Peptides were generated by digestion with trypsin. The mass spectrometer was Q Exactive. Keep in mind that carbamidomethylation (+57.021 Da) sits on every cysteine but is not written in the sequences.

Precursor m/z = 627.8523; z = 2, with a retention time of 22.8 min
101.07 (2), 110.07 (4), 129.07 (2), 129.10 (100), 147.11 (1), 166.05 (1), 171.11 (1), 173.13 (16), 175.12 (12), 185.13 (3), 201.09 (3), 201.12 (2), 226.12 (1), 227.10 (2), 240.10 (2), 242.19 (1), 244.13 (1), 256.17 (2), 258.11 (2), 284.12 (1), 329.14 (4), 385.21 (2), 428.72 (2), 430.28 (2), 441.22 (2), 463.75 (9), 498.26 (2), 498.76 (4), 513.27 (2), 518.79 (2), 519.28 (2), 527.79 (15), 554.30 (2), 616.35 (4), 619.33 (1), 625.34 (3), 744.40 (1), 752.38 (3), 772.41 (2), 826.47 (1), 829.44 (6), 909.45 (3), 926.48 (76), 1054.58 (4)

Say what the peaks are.
mz,ion
175.12,y1
441.22,y3
554.30,y4
625.34,y5
772.41,y6
829.44,y7
926.48,y8
463.75,y8 2+
1054.58,y9
527.79,y9 2+
201.12,b2
909.45,y8-NH3
518.79,y9-H2O 2+
519.28,y9-NH3 2+
173.13,a2
619.33,parent-NH3 2+
185.13,internal AL
242.19,internal IK
110.07,immonium H

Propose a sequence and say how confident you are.
SIKPGFALHER (confidence 0.99)